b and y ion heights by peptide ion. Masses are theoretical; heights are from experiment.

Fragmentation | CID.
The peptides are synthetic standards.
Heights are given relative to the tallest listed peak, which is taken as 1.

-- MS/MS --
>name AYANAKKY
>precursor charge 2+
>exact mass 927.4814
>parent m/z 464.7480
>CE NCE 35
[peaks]
(182.081 0.450) = y1
(235.108 0.030) = b2
(310.176 0.180) = y2
(347.698 0.020) = y6++
(374.211 0.220) = b7++
(420.188 0.020) = b4
(429.229 0.040) = y7++
(438.271 0.030) = y3
(619.320 1.000) = b6
(623.351 0.010) = y5
(694.388 0.060) = y6
(747.415 0.970) = b7

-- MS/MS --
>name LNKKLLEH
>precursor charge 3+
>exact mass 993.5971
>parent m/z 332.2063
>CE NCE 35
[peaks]
(156.077 0.360) = y1
(199.605 0.040) = y3++
(228.134 0.080) = b2
(242.666 0.130) = b4++
(256.147 0.190) = y4++
(285.119 0.160) = y2
(299.208 0.140) = b5++
(320.195 0.440) = y5++
(355.750 0.030) = b6++
(356.229 0.040) = b3
(384.242 0.280) = y6++
(398.203 0.330) = y3
(420.271 0.160) = b7++
(441.264 1.000) = y7++
(484.324 0.100) = b4
(511.287 0.150) = y4
(597.408 0.020) = b5
(639.382 0.070) = y5

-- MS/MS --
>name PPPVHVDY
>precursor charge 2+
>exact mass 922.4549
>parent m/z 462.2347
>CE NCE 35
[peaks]
(182.081 0.280) = y1
(195.113 0.040) = b2
(264.650 0.150) = b5++
(297.108 0.190) = y2
(314.184 0.140) = b6++
(365.182 0.070) = y6++
(371.698 1.000) = b7++
(391.234 0.070) = b4
(396.177 0.070) = y3
(413.708 0.410) = y7++
(528.293 0.360) = b5
(533.235 0.050) = y4
(627.361 0.240) = b6
(729.357 0.160) = y6
(742.388 0.150) = b7
(826.409 0.120) = y7

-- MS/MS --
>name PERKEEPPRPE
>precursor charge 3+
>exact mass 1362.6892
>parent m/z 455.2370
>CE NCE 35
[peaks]
(148.060 0.040) = y1
(227.103 0.067) = b2
(245.113 0.067) = y2
(256.153 0.053) = b4++
(298.164 0.480) = y5++
(320.674 0.107) = b5++
(362.685 0.147) = y6++
(383.204 0.067) = b3
(385.196 1.000) = b6++
(401.214 0.053) = y3
(427.206 0.213) = y7++
(433.722 0.400) = b7++
(482.248 0.040) = b8++
(491.254 0.040) = y8++
(498.267 0.360) = y4
(511.299 0.107) = b4
(560.299 0.240) = b9++
(569.304 0.253) = y9++
(595.320 0.880) = y5
(608.825 0.213) = b10++
(633.826 0.160) = y10++
(640.341 0.040) = b5
(724.362 0.040) = y6
(769.384 0.160) = b6

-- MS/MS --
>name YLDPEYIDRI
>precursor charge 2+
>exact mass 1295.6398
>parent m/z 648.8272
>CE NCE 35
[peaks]
(277.155 0.270) = b2
(288.203 0.030) = y2
(392.182 0.370) = b3
(403.230 0.070) = y3
(404.714 0.010) = y6++
(453.240 0.140) = y7++
(489.234 0.010) = b4
(510.753 0.220) = y8++
(516.314 0.090) = y4
(567.295 0.020) = y9++
(583.280 1.000) = b9++
(618.277 0.090) = b5
(679.377 0.070) = y5
(781.340 0.060) = b6
(808.420 0.030) = y6
(894.424 0.050) = b7
(905.473 0.620) = y7
(1009.451 0.010) = b8
(1020.500 0.460) = y8
(1165.552 0.060) = b9

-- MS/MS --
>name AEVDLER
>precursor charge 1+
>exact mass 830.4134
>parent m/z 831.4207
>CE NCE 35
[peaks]
(300.155 0.020) = b3
(304.162 0.040) = y2
(415.182 0.040) = b4
(417.246 1.000) = y3
(528.266 0.040) = b5
(532.273 0.070) = y4
(631.341 0.930) = y5
(657.309 0.030) = b6

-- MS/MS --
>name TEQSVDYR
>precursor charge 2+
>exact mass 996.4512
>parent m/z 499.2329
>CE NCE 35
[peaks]
(175.119 0.060) = y1
(231.098 0.310) = b2
(276.642 0.030) = y4++
(338.182 0.560) = y2
(359.156 0.100) = b3
(384.188 0.340) = y6++
(446.188 0.120) = b4
(448.709 0.060) = y7++
(453.209 0.310) = y3
(545.257 0.070) = b5
(552.278 0.140) = y4
(639.310 0.520) = y5
(660.284 0.240) = b6
(767.368 1.000) = y6
(823.347 0.030) = b7

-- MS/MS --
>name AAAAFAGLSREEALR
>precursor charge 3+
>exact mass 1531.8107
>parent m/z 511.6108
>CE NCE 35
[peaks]
(175.119 0.010) = y1
(214.119 0.070) = b3
(285.156 0.080) = b4
(359.240 0.030) = y3
(387.217 0.110) = y6++
(430.733 0.100) = y7++
(432.224 0.100) = b5
(458.754 0.050) = b10++
(487.275 0.030) = y8++
(488.283 0.110) = y4
(503.261 0.040) = b6
(515.786 0.210) = y9++
(523.275 0.050) = b11++
(551.304 0.260) = y10++
(560.283 0.020) = b7
(587.796 0.050) = b12++
(617.325 0.110) = y5
(623.315 0.010) = b13++
(624.838 0.550) = y11++
(660.357 0.300) = y12++
(673.367 0.030) = b8
(695.875 1.000) = y13++
(731.394 0.080) = y14++
(760.399 0.020) = b9